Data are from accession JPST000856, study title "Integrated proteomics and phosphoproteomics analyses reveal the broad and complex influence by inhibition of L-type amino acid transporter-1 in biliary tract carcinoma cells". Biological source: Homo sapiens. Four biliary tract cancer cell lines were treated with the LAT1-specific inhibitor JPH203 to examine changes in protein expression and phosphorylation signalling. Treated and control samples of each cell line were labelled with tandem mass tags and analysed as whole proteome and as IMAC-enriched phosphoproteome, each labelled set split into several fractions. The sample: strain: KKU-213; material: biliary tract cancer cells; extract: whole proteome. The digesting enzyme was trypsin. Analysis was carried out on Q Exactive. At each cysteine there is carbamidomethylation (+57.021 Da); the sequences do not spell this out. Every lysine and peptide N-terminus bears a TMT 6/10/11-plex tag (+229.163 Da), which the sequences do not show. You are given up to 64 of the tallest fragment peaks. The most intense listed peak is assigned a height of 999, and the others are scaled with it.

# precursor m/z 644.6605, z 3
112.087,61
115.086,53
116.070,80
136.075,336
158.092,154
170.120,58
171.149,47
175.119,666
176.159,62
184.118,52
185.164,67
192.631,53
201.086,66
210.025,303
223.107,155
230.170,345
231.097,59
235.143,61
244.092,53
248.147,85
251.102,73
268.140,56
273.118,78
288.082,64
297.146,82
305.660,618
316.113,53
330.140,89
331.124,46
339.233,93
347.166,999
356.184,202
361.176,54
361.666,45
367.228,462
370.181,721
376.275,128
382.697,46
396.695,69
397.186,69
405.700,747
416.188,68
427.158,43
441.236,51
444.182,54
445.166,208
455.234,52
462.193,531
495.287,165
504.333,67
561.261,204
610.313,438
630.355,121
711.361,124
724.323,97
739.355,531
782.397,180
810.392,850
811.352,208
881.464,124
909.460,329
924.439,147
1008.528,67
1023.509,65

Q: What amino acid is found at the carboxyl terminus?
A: R, arginine.

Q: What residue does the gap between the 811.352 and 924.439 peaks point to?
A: The gap is 113.087, which matches leucine or isoleucine (L/I), residue mass 113.084.

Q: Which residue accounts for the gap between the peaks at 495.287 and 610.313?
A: That is a gap of 115.026, so it matches aspartate (D) (residue mass 115.027).

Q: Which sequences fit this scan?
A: HQDEAVVLSYVN(+0.98)GDR
Probability correct: 99%

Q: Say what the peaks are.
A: 175.119 = y1 | 347.166 = y3 | 462.193 = y4 | 561.261 = y5 | 724.323 = y6 | 811.352 = y7 | 924.439 = y8 | 1023.509 = y9 | 367.228 = b1 | 184.118 = b1²⁺ | 495.287 = b2 | 248.147 = b2²⁺ | 610.313 = b3 | 305.660 = b3²⁺ | 739.355 = b4 | 370.181 = b4²⁺ | 810.392 = b5 | 405.700 = b5²⁺ | 909.460 = b6 | 455.234 = b6²⁺ | 1008.528 = b7 | 158.092 = y1-NH3 | 273.118 = y2-NH3 | 330.140 = y3-NH3 | 444.182 = y4-H2O | 445.166 = y4-NH3 | 297.146 = b3-NH3²⁺ | 361.176 = b4-H2O²⁺ | 361.666 = b4-NH3²⁺ | 396.695 = b5-H2O²⁺ | 397.186 = b5-NH3²⁺ | 339.233 = a1 | 711.361 = a4 | 782.397 = a5 | 881.464 = a6 | 201.086 = internal-EA | 223.107 = internal-SY-CO | 244.092 = internal-QD | 251.102 = internal-SY | 288.082 = internal-N(+0.98)GD | 316.113 = internal-DEA | 112.087 = imm R-NH3 | 136.075 = imm Y | 230.170 = cleaved tag

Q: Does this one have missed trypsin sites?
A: Count: 0.

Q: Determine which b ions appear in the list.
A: b1, b2, b3, b4, b5, b6 and b7.